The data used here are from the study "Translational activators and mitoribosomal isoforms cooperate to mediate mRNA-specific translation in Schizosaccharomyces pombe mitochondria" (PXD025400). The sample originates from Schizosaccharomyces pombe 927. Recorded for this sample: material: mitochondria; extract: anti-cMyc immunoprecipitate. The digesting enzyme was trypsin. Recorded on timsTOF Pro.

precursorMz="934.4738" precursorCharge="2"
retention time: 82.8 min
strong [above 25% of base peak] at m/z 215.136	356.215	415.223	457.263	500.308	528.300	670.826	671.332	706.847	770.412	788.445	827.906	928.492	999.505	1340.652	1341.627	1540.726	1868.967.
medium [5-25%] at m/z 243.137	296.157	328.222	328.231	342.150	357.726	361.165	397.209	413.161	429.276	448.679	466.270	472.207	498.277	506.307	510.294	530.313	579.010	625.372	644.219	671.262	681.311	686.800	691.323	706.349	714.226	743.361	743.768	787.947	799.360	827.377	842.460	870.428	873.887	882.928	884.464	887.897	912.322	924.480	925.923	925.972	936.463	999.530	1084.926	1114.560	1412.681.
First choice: TIIEAPEDASATYFAIR, probability 99%
Molecular formula: C84H130N20O28; Mass error: -1.8 ppm; Bonds covered: 9 of 16; Protein match: Probable sterol O-acyltransferase 2 (are2, Q9UU82); Stretches of unproven order: T1-I2, P6-E7, S10-A11, T12-Y13, F14-R17
Assigned peaks: 506.307 is y4; 770.412 is y6; 928.492 is y8; 999.530 is y9; 1114.560 is y10; 1340.652 is y12; 670.826 is y12++; 706.349 is y13++; 1540.726 is y14; 215.136 is b2; 328.222 is b3; 457.263 is b4; 528.300 is b5; 510.294 is b5-H2O; 500.308 is a5; 925.972 is p-NH3++; 356.215 is IIE internal; 671.332 is y12++ iso1